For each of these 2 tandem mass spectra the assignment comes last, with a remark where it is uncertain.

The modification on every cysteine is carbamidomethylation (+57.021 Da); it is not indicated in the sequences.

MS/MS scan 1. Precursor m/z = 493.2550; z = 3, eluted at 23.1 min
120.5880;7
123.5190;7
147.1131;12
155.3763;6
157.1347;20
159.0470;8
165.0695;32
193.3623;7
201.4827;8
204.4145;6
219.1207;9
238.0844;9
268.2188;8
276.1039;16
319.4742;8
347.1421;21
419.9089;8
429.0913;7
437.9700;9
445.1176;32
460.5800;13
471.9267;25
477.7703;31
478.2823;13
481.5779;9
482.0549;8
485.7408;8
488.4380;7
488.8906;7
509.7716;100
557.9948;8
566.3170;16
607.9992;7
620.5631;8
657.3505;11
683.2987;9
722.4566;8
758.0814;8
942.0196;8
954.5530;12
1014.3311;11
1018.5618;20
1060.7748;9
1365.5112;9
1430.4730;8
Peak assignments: 147.1131: y1 | 276.1039: b2 | 347.1421: b3 | 471.9267: prec-64(3+) | 477.7703: y9-64(2+) | 509.7716: y9(2+) | 566.3170: y10(2+) | 657.3505: y12-17(2+) | 954.5530: y9-64 | 1018.5618: y9
ID: M[Oxidation]QAIPM[Oxidation]TLRGAEK
Confidence: 90%

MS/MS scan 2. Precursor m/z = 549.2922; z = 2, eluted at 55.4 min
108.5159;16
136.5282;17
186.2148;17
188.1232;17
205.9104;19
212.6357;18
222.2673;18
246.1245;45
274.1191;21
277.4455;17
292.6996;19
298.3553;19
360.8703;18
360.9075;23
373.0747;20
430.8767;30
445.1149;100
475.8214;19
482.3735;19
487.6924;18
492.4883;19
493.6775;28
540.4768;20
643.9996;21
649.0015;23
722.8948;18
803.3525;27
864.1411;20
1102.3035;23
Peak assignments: none
ID: none found

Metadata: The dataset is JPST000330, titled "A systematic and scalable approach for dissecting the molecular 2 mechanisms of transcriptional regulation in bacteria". The sample is from Escherichia coli. Protease: trypsin. The measurements used LTQ Orbitrap Elite as the mass spectrometer and HCD for fragmentation.